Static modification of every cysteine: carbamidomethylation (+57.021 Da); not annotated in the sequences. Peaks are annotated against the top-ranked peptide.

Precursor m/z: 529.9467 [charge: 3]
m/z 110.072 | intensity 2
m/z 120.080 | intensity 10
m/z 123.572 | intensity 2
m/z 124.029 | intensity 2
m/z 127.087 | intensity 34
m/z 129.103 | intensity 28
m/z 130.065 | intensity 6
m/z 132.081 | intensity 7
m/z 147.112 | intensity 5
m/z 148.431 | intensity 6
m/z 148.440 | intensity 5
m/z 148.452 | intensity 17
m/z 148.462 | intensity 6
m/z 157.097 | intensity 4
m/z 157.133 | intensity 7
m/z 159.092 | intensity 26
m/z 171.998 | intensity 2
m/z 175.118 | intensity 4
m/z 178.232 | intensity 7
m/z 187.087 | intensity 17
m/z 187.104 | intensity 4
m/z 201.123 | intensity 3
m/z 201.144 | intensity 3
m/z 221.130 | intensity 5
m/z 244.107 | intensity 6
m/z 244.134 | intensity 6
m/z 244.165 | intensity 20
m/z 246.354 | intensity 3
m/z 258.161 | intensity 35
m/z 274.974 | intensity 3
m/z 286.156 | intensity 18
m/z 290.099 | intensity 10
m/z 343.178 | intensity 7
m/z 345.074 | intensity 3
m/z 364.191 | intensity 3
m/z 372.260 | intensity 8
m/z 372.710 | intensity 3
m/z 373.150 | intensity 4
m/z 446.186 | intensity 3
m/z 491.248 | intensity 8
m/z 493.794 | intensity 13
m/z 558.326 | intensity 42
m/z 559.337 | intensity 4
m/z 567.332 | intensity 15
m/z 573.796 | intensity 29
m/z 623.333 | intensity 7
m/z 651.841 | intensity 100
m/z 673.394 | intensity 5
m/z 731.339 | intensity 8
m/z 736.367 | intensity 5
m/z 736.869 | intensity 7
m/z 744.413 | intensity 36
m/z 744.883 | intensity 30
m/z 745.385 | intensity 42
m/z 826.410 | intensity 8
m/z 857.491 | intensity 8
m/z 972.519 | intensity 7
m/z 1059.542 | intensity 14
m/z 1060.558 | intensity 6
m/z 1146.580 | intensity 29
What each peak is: 651.841: y12++, 558.326: y5, 745.385: y13++ iso1, 744.413: y6, 258.161: a2, 744.883: y13++, 573.796: y10++, 1146.580: y10, 129.103: y1-H2O, 159.092: immonium W, 244.165: y2, 286.156: b2, 1059.542: y9, 290.099: int. SSD, 372.260: y3, 857.491: y7, 731.339: b7, 826.410: b8-H2O, 623.333: y11++, 972.519: y8, 343.178: b3, 736.869: y13-NH3++ iso1, 244.107: int. WG, 147.112: y1, 736.367: y13-NH3++, 157.097: int. GV, 373.150: int. WGE, 372.710: y6++, 364.191: y6-NH3++
Candidates, best first:
  VWGVSSDLWGEKPK: 99%
PTMs: none
Elemental formula: C74H110N18O21
Calculated mass: 1586.8093 Da
Precursor mass error: +5.6 ppm
Backbone bonds with an ion: 12 of 13
Source protein: Complement C3 (C3, Q2UVX4)
Residues: 1602-1615
Precursor neutral mass: 1586.818 Da
Peptide ends: one end was not made by the enzyme

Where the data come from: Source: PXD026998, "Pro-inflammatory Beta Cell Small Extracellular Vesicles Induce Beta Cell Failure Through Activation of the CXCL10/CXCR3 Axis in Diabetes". The sample is from Mus musculus. Conditions of this sample: strain: MIN6; material: small extracellular vesicles from beta cells; treatment: pro-inflammatory cytokines. The protease used was trypsin. Acquisition: HCD on Orbitrap Fusion Lumos.